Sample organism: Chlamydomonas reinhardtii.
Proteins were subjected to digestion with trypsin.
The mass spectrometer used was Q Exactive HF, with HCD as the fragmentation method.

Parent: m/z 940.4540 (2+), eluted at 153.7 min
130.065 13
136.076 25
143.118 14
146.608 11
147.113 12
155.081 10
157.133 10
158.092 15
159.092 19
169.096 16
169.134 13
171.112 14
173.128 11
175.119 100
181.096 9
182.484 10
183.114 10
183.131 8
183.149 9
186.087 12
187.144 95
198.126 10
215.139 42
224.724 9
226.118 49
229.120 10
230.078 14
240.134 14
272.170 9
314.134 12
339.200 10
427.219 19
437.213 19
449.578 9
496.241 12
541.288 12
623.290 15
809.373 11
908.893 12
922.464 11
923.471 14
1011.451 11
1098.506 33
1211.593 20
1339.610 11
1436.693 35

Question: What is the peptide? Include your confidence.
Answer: TLNDPQLSTTWWFDR, 0.99

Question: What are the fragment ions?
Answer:
- 175.12: y1
- 187.14: a2
- 226.12: PQ internal
- 215.14: b2
- 1436.69: y11
- 1098.51: y8
- 1211.59: y9
- 437.21: y3
- 159.09: imm(W)
- 623.29: y4
- 158.09: y1-NH3
- 230.08: ND internal
- 809.37: y5
- 339.20: PQL internal